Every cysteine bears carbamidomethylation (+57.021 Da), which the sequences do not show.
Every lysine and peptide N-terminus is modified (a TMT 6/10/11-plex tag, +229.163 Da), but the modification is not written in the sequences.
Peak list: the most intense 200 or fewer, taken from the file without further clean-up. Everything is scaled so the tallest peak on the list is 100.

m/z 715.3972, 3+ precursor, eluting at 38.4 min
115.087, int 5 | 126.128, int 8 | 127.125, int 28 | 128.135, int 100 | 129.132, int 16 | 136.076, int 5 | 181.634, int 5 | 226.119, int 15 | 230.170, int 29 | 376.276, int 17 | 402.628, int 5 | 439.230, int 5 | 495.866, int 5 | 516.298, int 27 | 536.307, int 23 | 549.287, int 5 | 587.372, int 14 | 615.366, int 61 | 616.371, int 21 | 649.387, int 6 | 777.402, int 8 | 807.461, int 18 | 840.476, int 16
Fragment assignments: tag reporter at 128.135; b4 at 615.366; tag ion at 230.170; tag reporter at 127.125; b3 at 516.298; y2 at 536.307; b4 iso1 at 616.371; y5 at 807.461; y1 at 376.276; b6 at 840.476; tag reporter at 129.132; int PQ at 226.119; a4 at 587.372; tag reporter at 126.128; y3 at 649.387; int PQVN at 439.230
Best hit: GQTVPQVNNAVSALCK
Chance of being right: 0.90
Share of listed intensity explained: 91%
Backbone bonds with an ion: 7 of 15
Observed mass: 2143.170 Da
Residues the ladder does not order: G1-T3, P5-Q6, V7-V11, S12-A13

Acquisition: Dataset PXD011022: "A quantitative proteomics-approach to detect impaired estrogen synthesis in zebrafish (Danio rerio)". Sample from Danio rerio. Experimental condition: material: liver; time: 21 days exposure. The peptides come from proteins digested with trypsin. Instrument = Q Exactive.